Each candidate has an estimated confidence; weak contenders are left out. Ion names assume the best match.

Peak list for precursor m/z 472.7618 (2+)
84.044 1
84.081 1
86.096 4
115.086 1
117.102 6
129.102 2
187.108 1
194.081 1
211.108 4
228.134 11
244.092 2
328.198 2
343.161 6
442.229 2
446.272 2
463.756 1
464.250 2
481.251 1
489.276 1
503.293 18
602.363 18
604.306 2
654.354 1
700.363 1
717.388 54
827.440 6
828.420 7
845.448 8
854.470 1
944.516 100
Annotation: 446.272 is y4, 503.293 is y5 +G, 602.363 is y6 +V, 717.388 is y7 +D, 845.448 is y8 +Q, 228.134 is b2 +VQ, 343.161 is b3 +D, 442.229 is b4 +V, 328.198 is y3-NH3, 700.363 is y7-NH3, 827.440 is y8-H2O, 828.420 is y8-NH3, 211.108 is b2-NH3, 463.756 is prec-H2O(2+), 464.250 is prec-NH3(2+), 944.516 is prec, 244.092 is internal QD, 84.044 is Q-NH3 immonium, 86.096 is L/I immonium
Proposed sequence: VQDVGTRGL, secure, 99%
Formula: C39H69N13O14 | Calculated monoisotopic mass: 943.5087 Da | Error: +0.4 ppm | Matched intensity: 93% | Backbone bonds with an ion: 5 of 8 | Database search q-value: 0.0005 | Neutral mass: 943.509 Da

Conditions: The sample material stems from Homo sapiens. Conditions of this sample: run type: fraction series; strain: SK-N-MC expressing HLA-A*02:01; material: cells; health: Ewing sarcoma; treatment: untreated; extract: HLA class I peptides (bb7.2 immunoprecipitation); fraction: 2. These peptides were analyzed without prior protease digestion. Spectra were acquired on Orbitrap Fusion.